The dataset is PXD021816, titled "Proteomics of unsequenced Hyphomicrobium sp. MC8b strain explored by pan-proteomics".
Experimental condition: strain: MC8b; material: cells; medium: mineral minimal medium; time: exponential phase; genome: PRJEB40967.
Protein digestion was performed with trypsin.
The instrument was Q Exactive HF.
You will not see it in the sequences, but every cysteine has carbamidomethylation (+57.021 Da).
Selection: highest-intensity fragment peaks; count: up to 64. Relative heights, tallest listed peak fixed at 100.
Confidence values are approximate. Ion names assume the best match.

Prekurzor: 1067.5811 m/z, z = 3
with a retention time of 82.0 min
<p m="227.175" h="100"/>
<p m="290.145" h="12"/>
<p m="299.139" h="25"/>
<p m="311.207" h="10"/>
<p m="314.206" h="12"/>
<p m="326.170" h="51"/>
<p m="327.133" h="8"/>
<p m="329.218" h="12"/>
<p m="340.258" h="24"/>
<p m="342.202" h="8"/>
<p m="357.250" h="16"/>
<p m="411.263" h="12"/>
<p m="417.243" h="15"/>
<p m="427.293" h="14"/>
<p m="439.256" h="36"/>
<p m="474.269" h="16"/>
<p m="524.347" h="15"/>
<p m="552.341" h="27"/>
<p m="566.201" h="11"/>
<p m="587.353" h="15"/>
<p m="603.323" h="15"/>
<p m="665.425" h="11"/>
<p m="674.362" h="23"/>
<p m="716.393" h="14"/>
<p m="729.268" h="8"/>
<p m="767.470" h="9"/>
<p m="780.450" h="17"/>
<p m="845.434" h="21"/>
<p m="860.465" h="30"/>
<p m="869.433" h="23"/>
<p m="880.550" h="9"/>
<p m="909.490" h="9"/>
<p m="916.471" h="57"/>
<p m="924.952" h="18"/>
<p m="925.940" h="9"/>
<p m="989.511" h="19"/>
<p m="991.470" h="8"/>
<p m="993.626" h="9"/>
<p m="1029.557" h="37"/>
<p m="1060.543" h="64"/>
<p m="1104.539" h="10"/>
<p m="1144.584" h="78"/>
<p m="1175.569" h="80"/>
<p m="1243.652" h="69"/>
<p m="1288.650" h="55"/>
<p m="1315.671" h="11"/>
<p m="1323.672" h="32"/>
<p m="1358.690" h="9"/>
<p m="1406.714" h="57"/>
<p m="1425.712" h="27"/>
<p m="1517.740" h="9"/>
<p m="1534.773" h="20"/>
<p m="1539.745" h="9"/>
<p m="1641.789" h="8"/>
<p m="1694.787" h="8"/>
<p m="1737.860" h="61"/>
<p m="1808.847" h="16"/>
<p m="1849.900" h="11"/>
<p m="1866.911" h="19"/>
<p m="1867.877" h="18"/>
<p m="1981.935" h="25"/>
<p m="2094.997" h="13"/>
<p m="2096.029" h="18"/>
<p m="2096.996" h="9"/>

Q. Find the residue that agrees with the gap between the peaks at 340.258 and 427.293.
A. Between the peaks lies a gap of 87.035, matching serine (S), for which the residue mass is 87.032.

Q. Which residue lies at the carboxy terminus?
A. That is arginine (R).

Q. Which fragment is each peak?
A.
| m/z | ion |
|---|---|
| 227.175 | b2 |
| 1175.569 | y10 |
| 1060.543 | y9 |
| 1737.860 | y15 |
| 1288.650 | y11 |
| 326.170 | PDI internal |
| 439.256 | PDIL internal |
| 1323.672 | y23(2+) |
| 860.465 | y7 |
| 552.341 | PDILL internal |
| 1425.712 | y12 |
| 1981.935 | y17 |
| 340.258 | b3 |
| 674.362 | y5 |
| 869.433 | y15(2+) |
| 989.511 | y8 |
| 1866.911 | y16 |
| 924.952 | y16-H2O(2+) |
| 603.323 | y4 |
| 417.243 | y3 |
| 427.293 | b4 |
| 2094.997 | y18 |
| 329.218 | LSK internal |
| 314.206 | LLS internal |
| 665.425 | PDILLL internal |
| 1849.900 | y16-NH3 |
| 311.207 | LSK-H2O internal |
| 1104.539 | y19(2+) |
| 1539.745 | y13 |
| 880.550 | b8 |
| 767.470 | b7 |
| 993.626 | b9 |
| 342.202 | DIL internal |
| 991.470 | y17(2+) |

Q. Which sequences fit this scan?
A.
1) LLLSKPDILLLDEPTNHLDAESVAWLER | very strong

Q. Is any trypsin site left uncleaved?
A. Missed cleavages: none.

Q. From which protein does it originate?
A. Energy-dependent translational throttle protein EttA (ettA, A0A1I7NWI9, Hyphomicrobium facile), residues 172 to 199; the same sequence is also encoded elsewhere (other genes: 1).

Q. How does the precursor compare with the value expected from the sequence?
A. Theory gives m/z 1067.5782; the error is then +2.7 ppm.